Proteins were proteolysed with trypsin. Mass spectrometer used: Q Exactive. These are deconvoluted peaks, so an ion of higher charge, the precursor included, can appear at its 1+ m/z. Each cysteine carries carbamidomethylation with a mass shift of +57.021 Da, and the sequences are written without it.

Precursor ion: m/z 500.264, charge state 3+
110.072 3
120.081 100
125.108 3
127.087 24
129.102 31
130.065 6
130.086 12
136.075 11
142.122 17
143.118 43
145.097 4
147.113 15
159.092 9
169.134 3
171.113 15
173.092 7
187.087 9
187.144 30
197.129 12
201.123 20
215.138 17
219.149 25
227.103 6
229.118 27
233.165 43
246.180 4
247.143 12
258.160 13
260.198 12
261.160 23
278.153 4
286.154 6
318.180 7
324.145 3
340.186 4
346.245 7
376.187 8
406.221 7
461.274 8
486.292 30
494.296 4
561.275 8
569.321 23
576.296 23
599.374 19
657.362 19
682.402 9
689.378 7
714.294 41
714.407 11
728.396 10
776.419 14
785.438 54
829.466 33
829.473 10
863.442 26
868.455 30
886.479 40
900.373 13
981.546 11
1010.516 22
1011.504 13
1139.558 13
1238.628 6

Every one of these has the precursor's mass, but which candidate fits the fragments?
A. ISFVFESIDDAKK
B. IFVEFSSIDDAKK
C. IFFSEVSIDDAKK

Option B: IFVEFSSIDDAKK. Match counts for b and y ions: 7 for A, 11 for B and 8 for C.

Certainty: 0.99
Peak assignments:
ion	m/z
imm F	120.081
y1-H2O	129.102
y1-NH3	130.086
y1	147.113
a2	233.165
b2	261.160
y3	346.245
internal FVE	376.187
y4	461.274
y10-H2O(2+)	561.275
y5	576.296
y6	689.378
y7	776.419
y8	863.442
y9	1010.516
y10	1139.558
y11	1238.628